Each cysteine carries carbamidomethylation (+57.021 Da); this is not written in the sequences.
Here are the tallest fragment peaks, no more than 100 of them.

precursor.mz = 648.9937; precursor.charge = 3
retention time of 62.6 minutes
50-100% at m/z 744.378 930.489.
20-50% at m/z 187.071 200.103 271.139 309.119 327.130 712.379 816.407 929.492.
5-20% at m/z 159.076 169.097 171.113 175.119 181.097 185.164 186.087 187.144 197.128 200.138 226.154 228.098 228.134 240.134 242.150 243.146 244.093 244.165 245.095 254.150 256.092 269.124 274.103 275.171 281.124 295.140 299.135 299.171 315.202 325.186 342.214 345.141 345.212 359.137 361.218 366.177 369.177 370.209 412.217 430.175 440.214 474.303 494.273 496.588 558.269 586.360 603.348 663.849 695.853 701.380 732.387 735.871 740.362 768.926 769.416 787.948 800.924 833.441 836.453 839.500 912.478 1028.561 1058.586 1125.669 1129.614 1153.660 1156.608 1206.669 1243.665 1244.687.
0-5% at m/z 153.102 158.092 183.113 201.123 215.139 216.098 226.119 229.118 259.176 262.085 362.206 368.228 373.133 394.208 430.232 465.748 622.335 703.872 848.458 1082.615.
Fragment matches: y1 = 175.119, y3 = 361.218, y4 = 474.303, y5 = 603.348, y6 = 732.387, y7 = 833.441, y8 = 930.489, y8^2 = 465.748, y9 = 1058.586, y10 = 1129.614, y11 = 1243.665, y11^2 = 622.335, y12^2 = 695.853, y13^2 = 744.378, y14^2 = 800.924, b2 = 187.071, b3 = 244.093, b4 = 345.141, y1-NH3 = 158.092, y7-NH3 = 816.407, y8-H2O = 912.478, y13-CH4SO^2 = 712.379, y13-NH3^2 = 735.871, y14-CH4SO^2 = 768.926, b4-H2O = 327.130, b5-H2O = 440.214, a2 = 159.076, a3 = 216.098, internal DGT-H2O = 256.092, internal DGT = 274.103, internal PM(ox)N = 359.137, internal PM(ox)NA = 430.175, internal PM(ox)NAK = 558.269
ID: ADGTIPM(ox)NAKPTEEISVR (confidence 0.99)
Modifications: oxidation on M7
Molecular formula: C81H137N23O30S
Monoisotopic mass: 1943.9622 Da
Precursor error: -1.5 ppm
Intensity explained: 47%
Bond coverage: 15 of 17
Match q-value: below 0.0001
Order not shown by the fragments: A1-D2, S16-V17

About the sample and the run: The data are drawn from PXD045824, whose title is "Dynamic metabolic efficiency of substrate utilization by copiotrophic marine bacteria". Organisms in this study: Alteromonas macleodii and Ruegeria pomeroyi DSS-3. Sample conditions: strain: DSS-3; material: cells; medium: acetate. Digestion of the proteins employed trypsin. What were the spectra measured on? Orbitrap Fusion.